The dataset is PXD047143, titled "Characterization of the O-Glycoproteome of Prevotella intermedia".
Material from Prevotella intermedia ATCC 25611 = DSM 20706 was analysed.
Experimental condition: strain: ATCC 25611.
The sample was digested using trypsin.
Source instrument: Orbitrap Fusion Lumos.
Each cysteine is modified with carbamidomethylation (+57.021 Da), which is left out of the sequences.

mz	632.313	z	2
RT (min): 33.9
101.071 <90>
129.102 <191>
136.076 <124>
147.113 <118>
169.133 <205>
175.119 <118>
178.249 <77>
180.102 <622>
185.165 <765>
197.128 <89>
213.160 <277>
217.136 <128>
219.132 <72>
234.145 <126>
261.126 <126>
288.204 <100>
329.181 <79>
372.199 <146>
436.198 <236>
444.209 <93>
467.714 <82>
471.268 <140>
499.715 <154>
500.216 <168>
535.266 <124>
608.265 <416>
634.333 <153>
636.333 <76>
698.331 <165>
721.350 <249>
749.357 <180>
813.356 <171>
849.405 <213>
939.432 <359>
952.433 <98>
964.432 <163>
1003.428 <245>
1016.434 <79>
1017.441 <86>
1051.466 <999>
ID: VISDQLGMNMR
ID confidence: 99%
Close rivals: -
Mods: none; Molecular formula: C51H90N16O17S2; Bond coverage: 6 of 10; Observed mass: 1262.611 Da; Stretches of unproven order: V1-I2, G7-M10
What each peak is:
101.071 imm. Q
175.119 y1
185.165 a2
213.160 b2
444.209 internal ISDQ
608.265 y5
721.350 y6
849.405 y7
964.432 y8
1051.466 y9